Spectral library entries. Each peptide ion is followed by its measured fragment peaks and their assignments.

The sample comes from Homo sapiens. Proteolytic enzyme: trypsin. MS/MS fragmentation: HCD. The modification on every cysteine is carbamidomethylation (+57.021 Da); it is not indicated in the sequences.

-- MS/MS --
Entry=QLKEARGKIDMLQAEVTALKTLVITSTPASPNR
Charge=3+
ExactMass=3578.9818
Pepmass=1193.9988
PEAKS
1043.544 -- 100 [y10]; 1356.747 -- 89 [y13]; 1142.613 -- 88 [y11]
930.460 -- 87 [y9]; 641.334 -- 74 [y6]; 829.414 -- 47 [y8]
1255.699 -- 41 [y12]; 1484.844 -- 36 [y14]; 1040.060 -- 29 [b19-NH3 2+]
742.378 -- 25 [y7]; 1211.672 -- 25 [b22-NH3 2+ iso1]; 1048.576 -- 25 [b19 2+]
983.525 -- 24 [b18-NH3 2+]; 897.477 -- 21 [b16-NH3 2+]; 1139.650 -- 17 [b10]
983.033 -- 17 [b18-H2O 2+]; 386.214 -- 16 [y3]; 1221.672 -- 16 [y23 2+ iso1]
1113.129 -- 16; 992.040 -- 15 [b18 2+]; 1039.572 -- 14 [b19-H2O 2+]
1187.991 -- 14 [precursor-H2O 3+]; 974.518 -- 14; 948.012 -- 14 [b17-NH3 2+]
1104.115 -- 14 [b20-NH3 2+]; 1317.251 -- 14 [b24-NH3 2+]; 1325.764 -- 13 [b24 2+]
1211.175 -- 13 [b22-NH3 2+]; 129.102 -- 13; 1219.690 -- 13 [b22 2+]
1154.637 -- 13 [b21-NH3 2+]; 992.525 -- 12; 1597.918 -- 12 [y15]
1145.136 -- 12; 1668.973 -- 11 [y16]; 1376.789 -- 11
1269.230 -- 11 [b23 2+]; 1260.715 -- 11 [b23-NH3 2+]; 957.029 -- 7
1221.167 -- 7 [y23 2+]; 905.993 -- 7 [b16 2+]; 1210.688 -- 7 [b22-H2O 2+]
932.478 -- 7; 856.462 -- 6 [b15 2+]; 1769.982 -- 6
175.118 -- 6 [y1]; 1470.850 -- 6; 1202.676 -- 6
1122.626 -- 6 [b10-NH3]; 1163.656 -- 5; 1260.225 -- 5 [b23-H2O 2+]
876.491 -- 5 [y17-H2O 2+]; 1182.975 -- 5; 1270.215 -- 5
3305.724 -- 5; 1312.713 -- 5; 1812.026 -- 5
847.945 -- 5 [b15-NH3 2+]; 155.081 -- 5; 1368.254 -- 5
941.502 -- 5; 1035.090 -- 5 [y20 2+]; 224.140 -- 4 [b2-H2O]
698.348 -- 4
Reliability: 99%

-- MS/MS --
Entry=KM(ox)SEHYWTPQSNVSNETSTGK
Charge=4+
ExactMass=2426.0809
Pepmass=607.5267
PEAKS
129.103 -- 100 [y1-H2O]; 823.381 -- 76 [y8]; 110.072 -- 41 [Imm-H]
782.454 -- 37; 576.286 -- 35; 540.235 -- 35 [b8 2+]
736.350 -- 32 [y7]; 599.280 -- 30; 147.113 -- 29 [y1]
226.119 -- 27 [internal PQ]; 136.076 -- 27 [Imm-Y]; 120.081 -- 25
239.096 -- 22; 544.236 -- 22; 1079.465 -- 22 [b8]
586.323 -- 21; 652.790 -- 20 [b10 2+]; 101.072 -- 20 [Imm-Q]
130.087 -- 19 [y1-NH3]; 493.263 -- 19 [y5]; 597.271 -- 19
271.141 -- 18; 645.315 -- 18; 1177.620 -- 17
567.281 -- 16; 130.066 -- 16; 204.135 -- 15 [y2]
115.087 -- 15; 753.329 -- 15 [b12 2+]; 392.215 -- 15 [y4]
583.230 -- 15; 597.781 -- 14; 295.141 -- 14
305.182 -- 14 [y3]; 531.231 -- 14 [b8-H2O 2+]; 586.274 -- 13
175.119 -- 13; 622.307 -- 12 [y6]; 225.044 -- 12
421.219 -- 12; 806.356 -- 12 [y8-NH3]; 922.450 -- 12 [y9]
133.043 -- 11; 202.083 -- 11 [internal SN]; 427.195 -- 11 [internal PQSN]
629.270 -- 11 [b5]; 213.088 -- 11; 945.520 -- 10
423.200 -- 10; 978.418 -- 10 [b7]; 187.144 -- 10
642.841 -- 10; 920.982 -- 10; 272.172 -- 10
175.087 -- 10; 159.092 -- 9 [Imm-W]; 792.335 -- 9 [b6]
228.134 -- 9; 744.825 -- 9; 143.082 -- 9
275.172 -- 9; 173.129 -- 8; 744.385 -- 8
847.410 -- 6
Reliability: 99%

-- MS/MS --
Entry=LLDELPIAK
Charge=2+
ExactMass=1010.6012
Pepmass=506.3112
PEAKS
785.444 -- 100 [y7]; 199.182 -- 94 [a2]; 428.289 -- 81 [y4]
898.528 -- 25 [y8]; 218.151 -- 25 [y2]; 282.182 -- 22 [internal PIA]
541.375 -- 20 [y5]; 227.177 -- 20 [b2]; 358.163 -- 18 [internal LDE]
670.416 -- 16 [y6]; 245.078 -- 15 [internal DE]; 455.214 -- 13 [internal DELP]
183.150 -- 13 [internal LP-CO]; 211.145 -- 11 [internal LP]; 129.104 -- 9 [y1-H2O]
120.082 -- 9; 147.114 -- 7 [y1]; 639.341 -- 6
368.184 -- 6; 594.905 -- 6; 229.120 -- 5 [internal LD]
201.125 -- 5 [y2-NH3]; 568.298 -- 5; 175.120 -- 3
410.279 -- 3 [y4-H2O]; 652.409 -- 3 [y6-H2O]; 200.141 -- 3 [y2-H2O]
331.237 -- 3 [y3]; 130.088 -- 3 [y1-NH3]; 136.077 -- 2
471.250 -- 2 [b4]; 540.306 -- 2; 768.431 -- 2 [y7-NH3]
342.206 -- 2 [b3]; 243.137 -- 2 [internal EL]; 753.420 -- 2
159.092 -- 2; 110.073 -- 2; 215.140 -- 2 [internal EL-CO]
228.175 -- 2; 1023.725 -- 2; 173.129 -- 2
395.265 -- 2 [internal LPIA]; 300.193 -- 2; 249.324 -- 1
284.834 -- 1; 409.830 -- 1; 217.083 -- 1 [internal DE-CO]
314.751 -- 1; 323.622 -- 1; 233.633 -- 1
271.180 -- 1; 183.115 -- 1; 282.135 -- 1
167.083 -- 1
Reliability: 99%

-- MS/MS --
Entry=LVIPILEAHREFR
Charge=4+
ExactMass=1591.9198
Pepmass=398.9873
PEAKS
529.280 -- 100 [y8 2+]; 634.348 -- 71 [y10 2+]; 585.821 -- 48 [y9 2+]
472.738 -- 45 [y7 2+]; 185.164 -- 41 [a2]; 423.234 -- 35 [y10 3+]
183.149 -- 31 [internal IP-CO]; 408.216 -- 26 [y6 2+]; 213.159 -- 25 [b2]
322.187 -- 24 [y2]; 514.297 -- 17; 211.144 -- 16 [internal IP]
522.292 -- 12; 247.110 -- 12; 175.119 -- 10 [y1]
423.295 -- 9 [b4]; 578.308 -- 9; 520.767 -- 9 [y8-NH3 2+]
310.212 -- 7 [internal VIP]; 667.358 -- 7; 235.119 -- 7
464.229 -- 6 [y7-NH3 2+]; 364.178 -- 6; 649.341 -- 6
254.148 -- 6; 209.128 -- 6; 625.839 -- 6 [y10-NH3 2+]
326.244 -- 6 [b3]; 463.732 -- 6 [y7-H2O 2+]; 558.146 -- 5
324.226 -- 5 [internal IPI]; 147.113 -- 5; 229.100 -- 5
560.297 -- 5; 590.308 -- 5 [y4-NH3]; 558.216 -- 5
451.227 -- 4 [y3]; 946.509 -- 4; 294.182 -- 4
202.107 -- 4; 727.366 -- 4 [y5-NH3]; 798.399 -- 4 [y6-NH3]
596.315 -- 4; 395.301 -- 4 [a4]; 736.373 -- 4
455.219 -- 4; 254.695 -- 4; 558.074 -- 3
288.202 -- 3; 372.698 -- 3 [y5 2+]; 1040.518 -- 3 [y8-NH3]
258.145 -- 3; 243.134 -- 3 [internal LE]; 203.138 -- 3
577.308 -- 3 [y9-NH3 2+]; 558.285 -- 3; 308.232 -- 3 [b3-H2O]
309.489 -- 3; 849.457 -- 3; 770.350 -- 3
199.180 -- 3; 927.447 -- 3 [y7-NH3]; 237.123 -- 3
901.457 -- 2
Reliability: 99%

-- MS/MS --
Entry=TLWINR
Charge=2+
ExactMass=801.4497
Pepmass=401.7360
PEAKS
588.333 -- 100 [y4]; 187.147 -- 75 [a2]; 159.094 -- 16 [Imm-W]
175.122 -- 9 [y1]; 286.157 -- 9 [y4-NH3 2+]; 215.142 -- 8 [b2]
272.139 -- 8 [y2-NH3]; 571.307 -- 7 [y4-NH3]; 272.179 -- 7 [internal LW-CO]
289.165 -- 5 [y2]; 701.418 -- 5 [y5]; 143.120 -- 4
170.062 -- 4; 300.175 -- 3 [internal LW]; 142.124 -- 2
385.225 -- 2 [y3-NH3]; 255.153 -- 2; 260.200 -- 2
132.083 -- 2; 201.126 -- 2; 141.104 -- 2
255.112 -- 2; 129.104 -- 1; 775.371 -- 1
147.115 -- 1
Reliability: 95%